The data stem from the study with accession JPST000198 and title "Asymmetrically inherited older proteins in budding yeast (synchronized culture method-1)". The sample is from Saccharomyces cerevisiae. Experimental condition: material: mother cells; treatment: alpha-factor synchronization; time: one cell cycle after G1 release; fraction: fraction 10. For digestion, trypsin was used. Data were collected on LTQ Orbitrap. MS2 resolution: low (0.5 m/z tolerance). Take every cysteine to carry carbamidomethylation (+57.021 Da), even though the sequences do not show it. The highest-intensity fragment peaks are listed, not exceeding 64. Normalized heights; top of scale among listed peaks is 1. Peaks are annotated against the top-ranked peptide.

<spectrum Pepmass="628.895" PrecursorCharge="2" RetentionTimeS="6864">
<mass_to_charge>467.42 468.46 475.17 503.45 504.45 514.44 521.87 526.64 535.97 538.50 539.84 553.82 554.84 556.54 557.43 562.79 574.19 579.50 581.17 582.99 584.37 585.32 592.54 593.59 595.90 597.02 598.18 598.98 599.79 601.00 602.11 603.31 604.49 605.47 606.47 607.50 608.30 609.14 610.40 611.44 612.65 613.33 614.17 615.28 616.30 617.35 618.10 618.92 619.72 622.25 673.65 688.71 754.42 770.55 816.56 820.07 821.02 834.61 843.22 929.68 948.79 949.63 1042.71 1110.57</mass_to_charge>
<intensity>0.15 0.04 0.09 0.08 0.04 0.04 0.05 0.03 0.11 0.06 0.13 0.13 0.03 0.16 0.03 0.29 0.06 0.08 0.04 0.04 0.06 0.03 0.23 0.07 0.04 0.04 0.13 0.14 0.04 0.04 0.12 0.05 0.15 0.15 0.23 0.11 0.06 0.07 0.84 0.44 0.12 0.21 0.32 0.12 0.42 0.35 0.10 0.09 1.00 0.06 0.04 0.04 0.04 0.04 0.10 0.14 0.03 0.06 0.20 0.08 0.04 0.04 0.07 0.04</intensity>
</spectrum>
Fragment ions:
y4 503.45
y5 +L 616.30
y7 +SI 816.56
y8 +L 929.68
y9 +I 1042.71
b7 754.42
b10 +NEI 1110.57
prec-18(2+) 619.72
Leading candidate: TLILSILNEIK (0.95)
PTMs: none
Chemical formula: C58H105N13O17
Calculated mass: 1255.7751 Da
Share of listed intensity explained: 22%
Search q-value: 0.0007
Order taken from the database: T1-L2, S5-I6, N8-I10